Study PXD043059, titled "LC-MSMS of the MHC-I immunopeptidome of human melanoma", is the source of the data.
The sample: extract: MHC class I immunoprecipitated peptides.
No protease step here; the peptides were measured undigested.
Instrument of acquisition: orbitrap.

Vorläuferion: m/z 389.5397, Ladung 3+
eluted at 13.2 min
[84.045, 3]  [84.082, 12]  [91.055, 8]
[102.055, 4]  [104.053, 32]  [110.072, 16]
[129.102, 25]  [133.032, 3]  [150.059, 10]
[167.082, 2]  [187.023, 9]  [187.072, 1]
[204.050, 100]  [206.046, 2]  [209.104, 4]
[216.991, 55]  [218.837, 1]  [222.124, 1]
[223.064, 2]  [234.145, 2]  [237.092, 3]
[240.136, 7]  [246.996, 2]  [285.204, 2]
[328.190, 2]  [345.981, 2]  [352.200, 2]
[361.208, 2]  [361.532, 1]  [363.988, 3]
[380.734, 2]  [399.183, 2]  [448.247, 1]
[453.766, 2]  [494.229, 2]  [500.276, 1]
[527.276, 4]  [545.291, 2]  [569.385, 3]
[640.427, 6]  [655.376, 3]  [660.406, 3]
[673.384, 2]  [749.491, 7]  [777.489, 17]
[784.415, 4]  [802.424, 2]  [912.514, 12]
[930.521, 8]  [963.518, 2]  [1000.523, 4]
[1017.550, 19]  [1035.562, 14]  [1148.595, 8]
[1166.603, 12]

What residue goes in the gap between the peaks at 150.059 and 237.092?
The step is 87.033; serine (S) has residue mass 87.032 and matches it.

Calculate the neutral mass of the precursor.
Using (m/z − 1.00728) × 3, the mass is 1165.597 Da.

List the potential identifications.
EMRKKEKSM [99%]

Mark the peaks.
y1 at 150.06; y2 at 237.09; y4 at 494.23; y7 2+ at 453.77; b4 at 545.29; b5 at 673.38; b6 at 802.42; b7 at 930.52; b8 at 1017.55; b3-H2O at 399.18; b4-H2O at 527.28; b5-H2O at 655.38; b5-H2O 2+ at 328.19; b6-H2O at 784.42; b7-H2O at 912.51; b8-NH3 at 1000.52; b8-H2O 2+ at 500.28; a1 at 102.06; precursor at 1166.60; imm E-H2O at 84.05; imm K-NH3 at 84.08; imm M at 104.05

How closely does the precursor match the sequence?
Compared with the calculated m/z (389.5389), the error amounts to +2.2 ppm.

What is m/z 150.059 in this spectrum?
The m/z 150.059 peak is y1, meaning the last residue (M), charge 1+.